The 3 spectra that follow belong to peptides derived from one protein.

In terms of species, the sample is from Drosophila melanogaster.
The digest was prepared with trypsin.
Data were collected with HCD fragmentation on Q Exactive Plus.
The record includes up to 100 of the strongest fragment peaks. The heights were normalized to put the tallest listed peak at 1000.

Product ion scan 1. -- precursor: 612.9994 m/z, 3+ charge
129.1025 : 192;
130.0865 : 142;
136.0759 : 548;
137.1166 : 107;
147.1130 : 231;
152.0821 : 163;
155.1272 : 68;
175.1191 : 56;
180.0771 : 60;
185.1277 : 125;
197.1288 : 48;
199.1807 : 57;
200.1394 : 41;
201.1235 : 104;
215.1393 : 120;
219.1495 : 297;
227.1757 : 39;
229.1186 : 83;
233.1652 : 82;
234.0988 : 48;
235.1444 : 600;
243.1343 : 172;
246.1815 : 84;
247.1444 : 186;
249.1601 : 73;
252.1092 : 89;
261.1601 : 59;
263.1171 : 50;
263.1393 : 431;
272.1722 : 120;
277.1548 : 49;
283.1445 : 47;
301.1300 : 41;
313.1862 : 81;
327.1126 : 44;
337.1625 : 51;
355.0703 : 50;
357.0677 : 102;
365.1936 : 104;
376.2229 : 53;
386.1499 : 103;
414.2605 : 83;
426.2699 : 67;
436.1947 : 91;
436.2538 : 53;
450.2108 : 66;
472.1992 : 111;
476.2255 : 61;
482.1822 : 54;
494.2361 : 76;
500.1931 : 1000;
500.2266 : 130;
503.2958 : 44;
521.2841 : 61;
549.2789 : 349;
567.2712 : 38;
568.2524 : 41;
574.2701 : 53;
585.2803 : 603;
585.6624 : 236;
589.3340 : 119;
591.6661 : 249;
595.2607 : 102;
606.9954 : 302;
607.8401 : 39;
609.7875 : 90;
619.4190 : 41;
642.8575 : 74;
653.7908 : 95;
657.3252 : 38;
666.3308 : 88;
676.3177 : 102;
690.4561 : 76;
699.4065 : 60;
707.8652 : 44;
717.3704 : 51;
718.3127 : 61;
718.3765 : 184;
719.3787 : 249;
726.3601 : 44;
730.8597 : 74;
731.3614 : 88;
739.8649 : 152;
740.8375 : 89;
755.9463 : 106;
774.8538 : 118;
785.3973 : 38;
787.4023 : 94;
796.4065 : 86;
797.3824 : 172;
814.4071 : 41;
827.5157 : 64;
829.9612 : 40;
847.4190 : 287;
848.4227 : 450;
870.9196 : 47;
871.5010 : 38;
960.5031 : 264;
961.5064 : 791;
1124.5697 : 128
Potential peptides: {"[Acetyl]-HM[Oxidation]LLASGGGQHAIFLVK": "fairly confident, 90%"}
Assignments:
129.1025,y(1)-H2O
130.0865,y(1)-NH3
147.1130,y(1)
152.0821,a(1)
180.0771,b(1)
246.1815,y(2)
327.1126,b(2)
414.2605,y(7)++
574.2701,b(11)++
591.6661,parent-CH4SO+++
606.9954,parent-H2O+++
609.7875,b(12)++
619.4190,y(5)
642.8575,y(13)++
657.3252,b(13)-H2O++
666.3308,b(13)++
690.4561,y(6)
699.4065,y(14)++
730.8597,b(14)-H2O++
731.3614,b(14)-H2O++ isotope
739.8649,b(14)++
755.9463,y(15)++
787.4023,b(15)-H2O++
796.4065,b(15)++
827.5157,y(7)

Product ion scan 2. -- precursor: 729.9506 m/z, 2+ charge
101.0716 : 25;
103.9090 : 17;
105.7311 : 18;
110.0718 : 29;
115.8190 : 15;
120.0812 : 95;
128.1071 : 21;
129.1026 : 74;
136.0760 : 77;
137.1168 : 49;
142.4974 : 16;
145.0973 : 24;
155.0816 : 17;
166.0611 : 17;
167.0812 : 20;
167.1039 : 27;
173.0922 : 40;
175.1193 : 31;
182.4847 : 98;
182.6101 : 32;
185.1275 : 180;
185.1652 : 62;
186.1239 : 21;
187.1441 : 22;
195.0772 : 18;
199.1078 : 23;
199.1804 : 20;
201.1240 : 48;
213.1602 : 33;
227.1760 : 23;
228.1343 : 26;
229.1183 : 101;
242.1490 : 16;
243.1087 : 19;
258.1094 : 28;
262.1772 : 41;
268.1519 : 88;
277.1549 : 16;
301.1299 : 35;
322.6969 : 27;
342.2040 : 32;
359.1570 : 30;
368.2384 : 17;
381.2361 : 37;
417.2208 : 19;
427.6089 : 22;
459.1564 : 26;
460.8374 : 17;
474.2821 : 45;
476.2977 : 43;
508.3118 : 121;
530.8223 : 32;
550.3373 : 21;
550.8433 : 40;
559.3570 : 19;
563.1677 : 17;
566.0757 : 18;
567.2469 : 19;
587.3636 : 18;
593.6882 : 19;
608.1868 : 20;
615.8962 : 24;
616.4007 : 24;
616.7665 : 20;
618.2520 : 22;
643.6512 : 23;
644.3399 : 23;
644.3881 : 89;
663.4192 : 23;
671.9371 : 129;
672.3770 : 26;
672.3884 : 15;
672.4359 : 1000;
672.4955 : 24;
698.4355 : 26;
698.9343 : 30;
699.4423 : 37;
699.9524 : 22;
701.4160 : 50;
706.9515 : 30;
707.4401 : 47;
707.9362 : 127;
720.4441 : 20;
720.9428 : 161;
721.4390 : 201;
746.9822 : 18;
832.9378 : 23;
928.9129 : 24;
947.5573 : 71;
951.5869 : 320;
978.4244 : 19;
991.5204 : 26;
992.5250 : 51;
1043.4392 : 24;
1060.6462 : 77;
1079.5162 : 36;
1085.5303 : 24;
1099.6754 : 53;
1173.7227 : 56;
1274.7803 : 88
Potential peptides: {"DLLR[Label:13C(6)15N(4)]PTQLIITR[Label:13C(6)15N(4)]": "confident, 99%"}
Assignments:
101.0716,Imm-Q
185.1275,y(1)
199.1078,PT internal
199.1804,LL-CO internal
201.1240,a(2)
227.1760,LL internal
229.1183,b(2)
242.1490,QL internal
342.2040,b(3)
368.2384,y(6)-H2O++
474.2821,b(8)++
476.2977,y(8)++
508.3118,b(4)
530.8223,b(9)++
550.8433,y(9)-NH3++
559.3570,y(9)++
587.3636,b(10)++
615.8962,y(10)++
616.4007,y(10)++ isotope
672.4359,y(11)++
720.9428,parent-H2O++
721.4390,parent-NH3++
947.5573,b(8)
951.5869,y(8)
1060.6462,b(9)
1099.6754,y(9)-H2O
1173.7227,b(10)
1274.7803,b(11)

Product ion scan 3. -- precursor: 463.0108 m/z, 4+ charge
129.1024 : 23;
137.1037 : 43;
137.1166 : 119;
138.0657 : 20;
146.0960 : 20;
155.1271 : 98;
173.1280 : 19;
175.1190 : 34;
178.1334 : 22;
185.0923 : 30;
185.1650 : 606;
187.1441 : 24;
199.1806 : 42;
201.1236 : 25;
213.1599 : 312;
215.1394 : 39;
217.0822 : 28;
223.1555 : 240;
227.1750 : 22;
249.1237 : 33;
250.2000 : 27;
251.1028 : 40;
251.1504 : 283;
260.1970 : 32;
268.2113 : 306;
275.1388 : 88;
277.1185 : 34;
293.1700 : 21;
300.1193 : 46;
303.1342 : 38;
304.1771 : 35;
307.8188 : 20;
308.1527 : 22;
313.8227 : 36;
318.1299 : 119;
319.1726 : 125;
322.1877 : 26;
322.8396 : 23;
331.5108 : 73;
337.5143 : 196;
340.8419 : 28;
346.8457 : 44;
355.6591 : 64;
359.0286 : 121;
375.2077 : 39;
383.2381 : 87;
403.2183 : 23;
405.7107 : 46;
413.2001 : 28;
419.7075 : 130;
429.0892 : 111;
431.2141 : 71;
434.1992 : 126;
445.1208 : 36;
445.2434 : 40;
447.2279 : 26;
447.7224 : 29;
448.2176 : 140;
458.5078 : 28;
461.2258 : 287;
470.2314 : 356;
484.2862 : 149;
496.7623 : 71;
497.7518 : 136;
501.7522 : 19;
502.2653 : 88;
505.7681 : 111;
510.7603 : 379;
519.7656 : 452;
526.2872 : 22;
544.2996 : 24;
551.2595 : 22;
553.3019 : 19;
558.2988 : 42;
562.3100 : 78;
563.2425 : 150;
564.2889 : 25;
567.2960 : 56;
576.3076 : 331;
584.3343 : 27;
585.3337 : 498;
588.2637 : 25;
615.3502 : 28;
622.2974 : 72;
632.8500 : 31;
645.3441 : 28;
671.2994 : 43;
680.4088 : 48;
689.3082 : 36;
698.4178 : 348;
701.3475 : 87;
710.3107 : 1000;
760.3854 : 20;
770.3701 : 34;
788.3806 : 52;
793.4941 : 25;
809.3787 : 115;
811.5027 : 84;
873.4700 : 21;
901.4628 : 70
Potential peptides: {"HIAGGQHHTVILTTDLK[Label:13C(6)15N(2)]": "confident, 99%"}
Assignments:
137.1166,y(1)-H2O
155.1271,y(1)
173.1280,TV-CO internal
185.1650,VI-CO internal
187.1441,LT-CO internal
199.1806,IL-CO internal
201.1236,TV internal
213.1599,VI internal
215.1394,LT internal
217.0822,TD internal
223.1555,a(2)
227.1750,IL internal
250.2000,y(2)-H2O
251.1504,b(2)
268.2113,y(2)
293.1700,y(5)++
300.1193,TTD-H2O internal
304.1771,b(3)-H2O
313.8227,b(9)+++
318.1299,TTD internal
322.1877,b(3)
346.8457,b(10)+++
383.2381,y(3)
419.7075,b(8)++
431.2141,LTTD internal
458.5078,parent-H2O++++
461.2258,b(9)-H2O++
470.2314,b(9)++
484.2862,y(4)
510.7603,b(10)-H2O++
519.7656,b(10)++
564.2889,b(6)
576.3076,b(11)++
585.3337,y(5)
632.8500,b(12)++
680.4088,y(6)-H2O
698.4178,y(6)
701.3475,b(7)
793.4941,y(7)-H2O
811.5027,y(7)

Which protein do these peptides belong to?
Regulator of chromosome condensation (Rcc1, P25171).

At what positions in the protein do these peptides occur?
DLLRPTQLIITR (228-239), HIAGGQHHTVILTTDLK (297-313), HMLLASGGGQHAIFLVK (400-416).

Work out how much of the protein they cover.
The covered part amounts to 46 of 547 residues (8%).